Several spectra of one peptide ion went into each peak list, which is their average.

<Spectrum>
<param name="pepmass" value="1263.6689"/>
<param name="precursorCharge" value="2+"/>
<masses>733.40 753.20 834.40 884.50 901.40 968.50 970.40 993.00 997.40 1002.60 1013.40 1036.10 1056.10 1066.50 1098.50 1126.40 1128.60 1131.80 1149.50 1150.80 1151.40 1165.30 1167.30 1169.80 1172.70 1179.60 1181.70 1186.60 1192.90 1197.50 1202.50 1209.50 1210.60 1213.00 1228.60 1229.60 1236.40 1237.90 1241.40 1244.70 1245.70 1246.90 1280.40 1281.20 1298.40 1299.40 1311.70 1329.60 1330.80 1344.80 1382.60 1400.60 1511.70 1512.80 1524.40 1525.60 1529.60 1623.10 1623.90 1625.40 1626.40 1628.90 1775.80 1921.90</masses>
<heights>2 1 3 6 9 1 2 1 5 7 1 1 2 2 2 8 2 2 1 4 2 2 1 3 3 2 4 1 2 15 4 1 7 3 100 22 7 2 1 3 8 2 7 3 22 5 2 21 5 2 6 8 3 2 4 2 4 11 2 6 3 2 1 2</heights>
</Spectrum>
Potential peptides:
#1 MGVEAVLALLEATPETPAC(cam)VVSLR (90%)
Modified residues: carbamidomethylation on C19
Chemical formula: C110H188N28O35S2
Theoretical neutral mass: 2525.3233 Da
Share of listed intensity explained: 68%
Bonds covered: 7 of 23
Protein match: ATP-dependent 6-phosphofructokinase, platelet type (Pfkp, P47860)
Protein's organism: Rattus norvegicus
Order not shown by the fragments: M1-L10, P14-E15, P17-A18, C19-R24
Ion assignments: 1228.60 [y11]; 1229.60 [y11 iso1]; 1298.40 [b13]; 1329.60 [y12]; 1197.50 [b12]; 901.40 [y8]; 1400.60 [y13]; 1126.40 [b11]; 1280.40 [b13-H2O]; 1002.60 [y9]; 1210.60 [y11-H2O]; 1382.60 [y13-H2O]; 997.40 [b10]; 1299.40 [b13 iso1]; 1529.60 [y14]; 1511.70 [y14-H2O]; 733.40 [y6]; 1098.50 [a11]; 1311.70 [y12-H2O]; 1512.80 [y14-H2O iso1]

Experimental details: Species: Rattus norvegicus. Fragmentation = CID. Fragments were measured at unit resolution, so match them within 0.5 m/z.